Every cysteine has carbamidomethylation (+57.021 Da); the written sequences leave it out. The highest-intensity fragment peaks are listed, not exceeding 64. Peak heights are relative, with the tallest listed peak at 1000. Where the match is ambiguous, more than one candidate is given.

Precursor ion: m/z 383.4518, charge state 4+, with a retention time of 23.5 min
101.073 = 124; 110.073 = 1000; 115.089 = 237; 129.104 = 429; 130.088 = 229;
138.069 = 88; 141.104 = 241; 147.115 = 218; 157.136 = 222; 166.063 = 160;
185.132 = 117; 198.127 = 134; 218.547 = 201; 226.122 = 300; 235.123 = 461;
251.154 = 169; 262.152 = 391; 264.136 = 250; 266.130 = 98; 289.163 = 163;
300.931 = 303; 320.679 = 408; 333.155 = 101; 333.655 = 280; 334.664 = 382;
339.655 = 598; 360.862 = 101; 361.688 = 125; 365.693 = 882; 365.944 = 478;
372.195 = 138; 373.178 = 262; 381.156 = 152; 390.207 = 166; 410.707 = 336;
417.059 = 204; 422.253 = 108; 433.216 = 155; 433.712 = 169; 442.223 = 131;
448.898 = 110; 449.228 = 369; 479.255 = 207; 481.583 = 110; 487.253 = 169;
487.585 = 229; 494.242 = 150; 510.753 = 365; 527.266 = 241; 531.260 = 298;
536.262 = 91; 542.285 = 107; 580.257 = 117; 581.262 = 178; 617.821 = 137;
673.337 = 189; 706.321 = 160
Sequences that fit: {"APQTIHQDIHQDK": 0.99}
Chemical formula: C65H103N21O22; Calculated monoisotopic mass: 1529.7587 Da; Precursor error: +12.7 ppm; Bonds covered: 8 of 12; Precursor neutral mass: 1529.778 Da
Marked peaks:
- imm. Q, 101.073
- imm. H, 110.073
- y1-H2O, 129.104
- y1-NH3, 130.088
- a2, 141.104
- y1, 147.115
- y4++, 264.136
- y5++, 320.679
- y12++++, 365.693
- y12++++ isotope, 365.944
- y3-H2O, 372.195
- y3-NH3, 373.178
- int HQD, 381.156
- y3, 390.207
- y7-H2O++, 433.216
- y7-NH3++, 433.712
- y7++, 442.223
- y12+++, 487.253
- y12+++ isotope, 487.585
- int IHQD, 494.242
- y8++, 510.753
- y4, 527.266
- y10++, 617.821
- y11-NH3++, 673.337

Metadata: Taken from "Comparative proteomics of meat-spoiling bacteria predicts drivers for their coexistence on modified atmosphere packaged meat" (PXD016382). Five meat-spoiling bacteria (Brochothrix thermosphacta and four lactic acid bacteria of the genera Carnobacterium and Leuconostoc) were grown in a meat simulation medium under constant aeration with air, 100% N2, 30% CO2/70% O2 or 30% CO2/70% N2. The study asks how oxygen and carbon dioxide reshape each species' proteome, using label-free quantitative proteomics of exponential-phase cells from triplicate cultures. The sample: material: bacterial cells; medium: meat simulation medium; time: exponential growth phase. Cleaved with trypsin. Spectra were acquired by HCD fragmentation; the instrument was Q Exactive HF-X.